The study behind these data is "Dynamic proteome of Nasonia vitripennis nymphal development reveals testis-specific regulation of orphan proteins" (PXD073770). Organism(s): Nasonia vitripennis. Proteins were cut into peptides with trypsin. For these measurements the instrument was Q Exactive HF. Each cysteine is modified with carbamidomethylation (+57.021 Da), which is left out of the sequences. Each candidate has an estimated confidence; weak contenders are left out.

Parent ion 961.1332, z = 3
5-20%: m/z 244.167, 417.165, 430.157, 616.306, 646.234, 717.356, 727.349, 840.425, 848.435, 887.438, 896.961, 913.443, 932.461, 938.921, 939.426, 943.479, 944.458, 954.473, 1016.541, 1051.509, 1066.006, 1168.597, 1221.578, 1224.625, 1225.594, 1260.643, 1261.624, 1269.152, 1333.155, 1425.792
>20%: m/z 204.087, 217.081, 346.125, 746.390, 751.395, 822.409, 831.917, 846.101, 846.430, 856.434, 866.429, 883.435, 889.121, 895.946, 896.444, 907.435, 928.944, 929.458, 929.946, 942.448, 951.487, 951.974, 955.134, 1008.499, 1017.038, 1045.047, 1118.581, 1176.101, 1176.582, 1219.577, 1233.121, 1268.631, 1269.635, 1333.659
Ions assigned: y6 at 751.395; y7 +D at 866.429; y14++ at 831.917; y15++ +Q at 895.946; y17++ +IK at 1016.541; y18++ +G at 1045.047; y19++ +F at 1118.581; y20++ +D at 1176.101; y21++ +N at 1233.121; y22++ +A at 1268.631; y22+++ at 846.101; y23++ +E at 1333.155; b2 +SE at 217.081; b3 +E at 346.125; b4 +A at 417.165; b6 +ND at 646.234; b11 at 1219.577; b18++ at 1008.499; b19++ +D at 1066.006; y15-NH3++ at 887.438; y16-NH3++ at 951.487; y21-NH3++ at 1224.625; b17-NH3++ at 942.448; precursor-H2O+++ at 955.134; internal EAND at 430.157; y22+++ isotope at 846.430; y15++ isotope at 896.444; y23++ isotope at 1333.659
Peptide call: SEEANDFGIKQPIISRDDDMFGLQR - 0.90
Mods: none
Error: +2.3 ppm
Intensity explained: 60%
Backbone bonds with an ion: 11 of 24
Order not fixed by the main ion series: S1-E2, I9-K10, P12-D18, M20-R25